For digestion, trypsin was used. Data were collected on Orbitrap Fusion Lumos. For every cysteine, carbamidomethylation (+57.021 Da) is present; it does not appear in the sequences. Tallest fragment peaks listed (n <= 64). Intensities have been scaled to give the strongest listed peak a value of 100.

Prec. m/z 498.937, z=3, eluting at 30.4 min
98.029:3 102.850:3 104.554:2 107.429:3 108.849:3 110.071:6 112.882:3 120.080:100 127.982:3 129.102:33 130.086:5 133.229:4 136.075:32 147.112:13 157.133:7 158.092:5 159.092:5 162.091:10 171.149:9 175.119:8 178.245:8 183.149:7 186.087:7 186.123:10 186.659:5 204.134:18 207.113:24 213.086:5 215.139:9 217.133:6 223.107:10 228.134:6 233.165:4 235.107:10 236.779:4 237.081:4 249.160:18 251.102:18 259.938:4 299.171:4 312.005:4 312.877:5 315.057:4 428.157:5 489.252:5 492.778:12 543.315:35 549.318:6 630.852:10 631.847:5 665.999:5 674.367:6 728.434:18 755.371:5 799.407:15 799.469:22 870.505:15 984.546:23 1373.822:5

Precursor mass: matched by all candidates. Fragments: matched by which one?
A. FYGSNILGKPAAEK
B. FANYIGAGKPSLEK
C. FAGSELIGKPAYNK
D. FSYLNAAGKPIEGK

D, which is FSYLNAAGKPIEGK. Counting the matched b and y ions gives 2 for A, 2 for B, 2 for C and 12 for D.

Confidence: 99%
Matched peaks: 147.112 -> y1 +K, 204.134 -> y2 +G, 543.315 -> y5 +PIE, 728.434 -> y7 +GK, 799.469 -> y8 +A, 870.505 -> y9 +A, 984.546 -> y10 +N, 492.778 -> y10²⁺, 549.318 -> y11²⁺ +L, 630.852 -> y12²⁺ +Y, 674.367 -> y13²⁺ +S, 235.107 -> b2 +FS, 129.102 -> y1-H2O, 130.086 -> y1-NH3, 186.123 -> y2-H2O, 207.113 -> a2, 158.092 -> NA-CO internal, 186.087 -> NA internal, 223.107 -> SY-CO internal, 228.134 -> LN internal, 251.102 -> SY internal, 299.171 -> LNA internal, 120.080 -> F immonium, 136.075 -> Y immonium